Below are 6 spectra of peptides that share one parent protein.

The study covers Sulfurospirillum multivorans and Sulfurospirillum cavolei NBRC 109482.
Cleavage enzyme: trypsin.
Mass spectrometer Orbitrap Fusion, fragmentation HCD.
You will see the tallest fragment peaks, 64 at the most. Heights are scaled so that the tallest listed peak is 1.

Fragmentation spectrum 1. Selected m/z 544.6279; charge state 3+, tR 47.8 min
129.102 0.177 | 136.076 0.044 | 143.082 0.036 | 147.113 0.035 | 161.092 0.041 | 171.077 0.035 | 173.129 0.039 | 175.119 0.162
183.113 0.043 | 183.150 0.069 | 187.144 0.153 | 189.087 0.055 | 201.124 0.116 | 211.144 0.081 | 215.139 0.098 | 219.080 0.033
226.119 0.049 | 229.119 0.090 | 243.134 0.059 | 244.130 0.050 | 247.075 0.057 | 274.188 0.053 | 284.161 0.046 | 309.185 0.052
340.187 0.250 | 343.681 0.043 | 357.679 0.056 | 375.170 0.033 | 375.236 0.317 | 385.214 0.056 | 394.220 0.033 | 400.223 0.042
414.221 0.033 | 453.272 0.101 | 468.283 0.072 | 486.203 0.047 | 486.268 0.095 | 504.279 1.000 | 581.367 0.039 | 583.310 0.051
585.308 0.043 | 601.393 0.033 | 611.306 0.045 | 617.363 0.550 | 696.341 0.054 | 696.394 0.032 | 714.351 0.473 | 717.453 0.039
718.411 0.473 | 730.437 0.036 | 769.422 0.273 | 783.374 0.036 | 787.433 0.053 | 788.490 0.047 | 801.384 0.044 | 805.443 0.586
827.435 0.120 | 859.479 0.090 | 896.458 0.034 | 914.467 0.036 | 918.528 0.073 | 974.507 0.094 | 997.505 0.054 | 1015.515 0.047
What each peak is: ST-CO internal 161.092, ST-H2O internal 171.077, IS-CO internal 173.129, y1 175.119, IS-H2O internal 183.113, PL-CO internal 183.150, TI-CO internal 187.144, ST internal 189.087, IS internal 201.124, PL internal 211.144, TI internal 215.139, a2 219.080, LE internal 243.134, y4-NH3^2 244.130, b2 247.075, y2 274.188, y5^2 309.185, PLE internal 340.187, b6^2 357.679, b3 375.170, y3 375.236, y7-H2O^2 394.220, b7^2 414.221, PLEI internal 453.272, KPLE internal 468.283, y4-H2O 486.268, y4 504.279, b5 585.308, y5 617.363, b6-H2O 696.341, b6 714.351, y6 718.411, y7-H2O 787.433, y7 805.443, b7 827.435, b8-H2O 896.458, b8 914.467, y8 918.528, b9-H2O 997.505, b9 1015.515
Putative peptide: MDKPLEISTIETVR (very strong)
Likely interfering peptide: LDEEVELLK (2+, m/z 544.30): y1 147.113, b2 229.119, y5 601.393, y6 730.437, y7 859.479, y8 974.507

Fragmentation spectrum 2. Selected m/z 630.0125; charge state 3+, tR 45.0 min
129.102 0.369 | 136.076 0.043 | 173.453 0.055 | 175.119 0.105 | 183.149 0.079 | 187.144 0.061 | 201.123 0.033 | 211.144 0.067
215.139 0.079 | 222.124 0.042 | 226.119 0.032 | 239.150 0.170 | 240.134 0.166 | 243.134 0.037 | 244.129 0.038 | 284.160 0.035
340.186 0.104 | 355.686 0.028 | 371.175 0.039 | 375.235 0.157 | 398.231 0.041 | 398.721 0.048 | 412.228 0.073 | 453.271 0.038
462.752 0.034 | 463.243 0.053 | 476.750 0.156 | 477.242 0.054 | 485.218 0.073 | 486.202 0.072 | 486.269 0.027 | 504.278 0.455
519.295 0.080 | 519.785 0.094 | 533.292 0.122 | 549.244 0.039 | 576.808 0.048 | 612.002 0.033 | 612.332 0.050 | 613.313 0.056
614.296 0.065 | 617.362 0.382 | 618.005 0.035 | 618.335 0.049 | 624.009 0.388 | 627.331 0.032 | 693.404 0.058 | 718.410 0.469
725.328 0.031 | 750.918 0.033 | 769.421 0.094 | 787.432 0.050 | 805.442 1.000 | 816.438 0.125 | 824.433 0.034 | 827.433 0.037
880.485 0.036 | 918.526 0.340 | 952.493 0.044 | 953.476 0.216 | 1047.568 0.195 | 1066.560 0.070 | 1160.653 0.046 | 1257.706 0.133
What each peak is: y1 175.119, PL-CO internal 183.149, TI-CO internal 187.144, IS internal 201.123, PL internal 211.144, TI internal 215.139, b2-H2O 239.150, b2-NH3 240.134, LE internal 243.134, y4-NH3^2 244.129, PLE internal 340.186, b6-H2O^2 355.686, b3-NH3 371.175, y3 375.235, b7-H2O^2 412.228, PLEI internal 453.271, b8-H2O^2 476.750, b8-NH3^2 477.242, b4-H2O 485.218, b4-NH3 486.202, y4-H2O 486.269, y4 504.278, b9-H2O^2 533.292, b10-H2O^2 576.808, b5-H2O 613.313, b5-NH3 614.296, y5 617.362, precursor-H2O^3 624.009, b11-H2O^2 627.331, y12^2 693.404, y6 718.410, y13^2 750.918, y7-H2O 787.432, y7 805.442, y14^2 816.438, b7-NH3 824.433, y15^2 880.485, y8 918.526, b8-H2O 952.493, b8-NH3 953.476, y9 1047.568, b9-NH3 1066.560, y10 1160.653, y11 1257.706
Putative peptide: QKMDKPLEISTIETVR (very strong)

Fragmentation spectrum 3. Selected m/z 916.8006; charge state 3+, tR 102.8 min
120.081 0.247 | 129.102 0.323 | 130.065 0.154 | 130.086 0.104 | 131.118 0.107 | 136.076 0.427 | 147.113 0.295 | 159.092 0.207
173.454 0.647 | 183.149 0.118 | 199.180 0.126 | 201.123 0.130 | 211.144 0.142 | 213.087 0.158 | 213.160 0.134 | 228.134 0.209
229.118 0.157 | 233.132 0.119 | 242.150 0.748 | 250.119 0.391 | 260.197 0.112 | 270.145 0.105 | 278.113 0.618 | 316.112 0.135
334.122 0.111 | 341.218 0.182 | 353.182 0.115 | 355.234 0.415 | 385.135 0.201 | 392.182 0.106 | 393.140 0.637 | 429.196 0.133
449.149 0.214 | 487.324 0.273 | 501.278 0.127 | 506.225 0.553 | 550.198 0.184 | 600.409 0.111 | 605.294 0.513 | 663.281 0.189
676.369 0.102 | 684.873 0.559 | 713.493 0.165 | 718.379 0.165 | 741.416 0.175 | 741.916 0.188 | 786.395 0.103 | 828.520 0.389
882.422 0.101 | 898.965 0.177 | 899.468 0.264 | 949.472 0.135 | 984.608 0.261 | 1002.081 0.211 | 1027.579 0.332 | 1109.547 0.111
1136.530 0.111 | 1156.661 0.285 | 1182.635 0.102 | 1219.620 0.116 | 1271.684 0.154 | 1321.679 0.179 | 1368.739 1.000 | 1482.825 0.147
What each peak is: y1-H2O 129.102, y1-NH3 130.086, imm(Y) 136.076, y1 147.113, imm(W) 159.092, LP-CO internal 183.149, DL-CO internal 201.123, LP internal 211.144, PD internal 213.087, LV internal 213.160, IN internal 228.134, DL internal 229.118, a2 250.119, y2 260.197, b2 278.113, WM(+15.99) internal 334.122, LIN internal 341.218, PDGD internal 385.135, YDL internal 392.182, b3 393.140, DWM(+15.99) internal 449.149, y4 487.324, b4 506.225, TDWM(+15.99) internal 550.198, y5 600.409, b5 605.294, y13^2 684.873, y6 713.493, b6 718.379, y14^2 741.416, y14^2 iso1 741.916, y7 828.520, y16-H2O^2 898.965, y16-NH3^2 899.468, y9 984.608, y11 1156.661, y12 1271.684, y13 1368.739
Putative peptide: NYDLVLTDWM(+15.99)LPDGDGVDLINLIK (strong)

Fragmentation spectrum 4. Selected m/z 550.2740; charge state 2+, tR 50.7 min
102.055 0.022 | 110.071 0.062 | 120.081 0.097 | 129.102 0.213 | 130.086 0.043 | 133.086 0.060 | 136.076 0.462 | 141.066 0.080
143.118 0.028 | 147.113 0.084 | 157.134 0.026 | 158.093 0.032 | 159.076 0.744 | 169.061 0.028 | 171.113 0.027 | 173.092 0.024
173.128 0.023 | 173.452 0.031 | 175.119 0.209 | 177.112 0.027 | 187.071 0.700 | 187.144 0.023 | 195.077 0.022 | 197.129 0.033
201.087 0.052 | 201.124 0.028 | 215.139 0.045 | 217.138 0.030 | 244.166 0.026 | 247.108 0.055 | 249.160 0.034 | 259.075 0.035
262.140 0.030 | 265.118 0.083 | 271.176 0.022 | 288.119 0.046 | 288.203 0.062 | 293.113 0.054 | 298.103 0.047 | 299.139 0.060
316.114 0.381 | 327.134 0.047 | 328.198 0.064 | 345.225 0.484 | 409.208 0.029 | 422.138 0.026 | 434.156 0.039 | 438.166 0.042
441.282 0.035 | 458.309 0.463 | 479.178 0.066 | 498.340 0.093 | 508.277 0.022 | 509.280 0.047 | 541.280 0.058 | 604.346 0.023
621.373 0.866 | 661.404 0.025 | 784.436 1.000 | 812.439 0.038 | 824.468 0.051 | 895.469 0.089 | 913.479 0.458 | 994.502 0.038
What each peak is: imm(E) 102.055, imm(Y) 136.076, IG-CO internal 143.118, y1-NH3 158.093, a2 159.076, b2-H2O 169.061, IG internal 171.113, AE-CO internal 173.092, y1 175.119, b2 187.071, AE internal 201.087, EY-CO internal 265.118, y2-NH3 271.176, a3 288.119, y2 288.203, EY internal 293.113, b3-H2O 298.103, YY-CO internal 299.139, b3 316.114, YY internal 327.134, y3-NH3 328.198, y3 345.225, y4-NH3 441.282, y4 458.309, b4 479.178, y5-NH3 604.346, y5 621.373, y6 784.436, y7-H2O 895.469, y7 913.479
Putative peptide: DAEYYIGIR (very strong)

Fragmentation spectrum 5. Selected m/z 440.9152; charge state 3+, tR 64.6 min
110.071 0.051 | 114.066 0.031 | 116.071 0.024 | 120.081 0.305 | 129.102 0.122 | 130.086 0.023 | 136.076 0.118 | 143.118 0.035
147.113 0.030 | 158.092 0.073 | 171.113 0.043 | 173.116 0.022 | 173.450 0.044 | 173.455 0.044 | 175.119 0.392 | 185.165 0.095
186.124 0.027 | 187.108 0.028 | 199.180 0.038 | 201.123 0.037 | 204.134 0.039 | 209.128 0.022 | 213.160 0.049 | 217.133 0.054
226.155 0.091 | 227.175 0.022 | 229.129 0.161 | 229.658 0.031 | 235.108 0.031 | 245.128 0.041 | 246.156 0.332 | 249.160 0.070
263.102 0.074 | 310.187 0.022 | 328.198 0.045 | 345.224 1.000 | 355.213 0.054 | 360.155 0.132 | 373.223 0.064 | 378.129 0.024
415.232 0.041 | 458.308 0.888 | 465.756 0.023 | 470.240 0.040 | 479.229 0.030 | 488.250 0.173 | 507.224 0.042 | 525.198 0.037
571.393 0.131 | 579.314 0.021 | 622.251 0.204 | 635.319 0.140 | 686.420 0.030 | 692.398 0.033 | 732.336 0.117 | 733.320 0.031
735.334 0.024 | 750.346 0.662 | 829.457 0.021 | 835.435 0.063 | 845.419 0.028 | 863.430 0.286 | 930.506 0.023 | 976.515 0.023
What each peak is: imm(F) 120.081, VA-CO internal 143.118, y1-NH3 158.092, VA internal 171.113, y3^2 173.116, y1 175.119, LV-CO internal 185.165, IL-CO internal 199.180, b2-NH3 209.128, LV internal 213.160, PF-CO internal 217.133, b2 226.155, IL internal 227.175, y2-NH3 229.129, y4^2 229.658, FD-CO internal 235.108, PF internal 245.128, y2 246.156, FD internal 263.102, y3-NH3 328.198, y3 345.224, b3-H2O 355.213, PFD internal 360.155, b3 373.223, DFD internal 378.129, y4 458.308, y8-H2O^2 465.756, b4-H2O 470.240, b4 488.250, PFDF internal 507.224, FDFD internal 525.198, y5 571.393, PFDFD internal 622.251, b5 635.319, y6 686.420, b6-H2O 732.336, b6-NH3 733.320, PFDFDI internal 735.334, b6 750.346, a7 835.435, b7-H2O 845.419, b7 863.430, y8-H2O 930.506, b8 976.515
Putative peptide: KPFDFDILVAR (very strong)

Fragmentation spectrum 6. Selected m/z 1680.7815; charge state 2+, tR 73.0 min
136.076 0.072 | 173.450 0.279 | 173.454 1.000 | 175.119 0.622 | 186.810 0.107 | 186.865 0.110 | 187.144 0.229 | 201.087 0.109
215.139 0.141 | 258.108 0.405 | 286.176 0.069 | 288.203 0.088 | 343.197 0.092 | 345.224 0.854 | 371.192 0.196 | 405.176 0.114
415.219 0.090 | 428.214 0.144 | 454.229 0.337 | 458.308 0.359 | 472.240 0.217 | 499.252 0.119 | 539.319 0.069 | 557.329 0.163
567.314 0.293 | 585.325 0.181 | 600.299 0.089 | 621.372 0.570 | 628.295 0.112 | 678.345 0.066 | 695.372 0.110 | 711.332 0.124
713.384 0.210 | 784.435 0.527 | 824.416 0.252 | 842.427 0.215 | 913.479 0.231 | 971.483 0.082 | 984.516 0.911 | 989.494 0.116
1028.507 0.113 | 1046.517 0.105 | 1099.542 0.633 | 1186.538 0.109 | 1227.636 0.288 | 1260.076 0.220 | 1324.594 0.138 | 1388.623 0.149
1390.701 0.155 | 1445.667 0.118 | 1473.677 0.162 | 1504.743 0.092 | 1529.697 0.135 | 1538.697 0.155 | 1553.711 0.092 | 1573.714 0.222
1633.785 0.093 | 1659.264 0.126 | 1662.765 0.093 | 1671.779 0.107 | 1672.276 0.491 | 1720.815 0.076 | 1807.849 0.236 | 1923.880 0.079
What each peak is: imm(Y) 136.076, y1 175.119, a2 187.144, AE internal 201.087, b2 215.139, QE internal 258.108, b3 286.176, y2 288.203, y3 345.224, LQE internal 371.192, QEF internal 405.176, b4 415.219, EGLQ internal 428.214, b5-H2O 454.229, y4 458.308, b5 472.240, a6 557.329, b6-H2O 567.314, b6 585.325, y5 621.372, b7-H2O 695.372, b7 713.384, y6 784.435, b8-H2O 824.416, b8 842.427, y7 913.479, b9-H2O 971.483, y8 984.516, b9 989.494, b10-H2O 1028.507, b10 1046.517, y9 1099.542, y20^2 1186.538, y10 1227.636, y21^2 1260.076, y22^2 1324.594, y23^2 1388.623, y11 1390.701, y25^2 1473.677, y12 1504.743, y26-NH3^2 1529.697, b14 1553.711, y27^2 1573.714, y13 1633.785, precursor-H2O^2 1671.779, precursor-NH3^2 1672.276, y14 1720.815, y15 1807.849
Putative peptide: TIAEGLQEFGYQTDSSENYKDAEYYIGIR (very strong)

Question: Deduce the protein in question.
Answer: Two-component system response regulator (SMUL_0314, A0AA86AJC0, Sulfurospirillum multivorans).

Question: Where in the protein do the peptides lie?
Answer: TIAEGLQEFGYQTDSSENYKDAEYYIGIR (15-43), DAEYYIGIR (35-43), NYDLVLTDWMLPDGDGVDLINLIK (44-67), KPFDFDILVAR (101-111), QKMDKPLEISTIETVR (196-211), MDKPLEISTIETVR (198-211).

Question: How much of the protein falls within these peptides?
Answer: Together they cover 80 out of 223 residues (36%).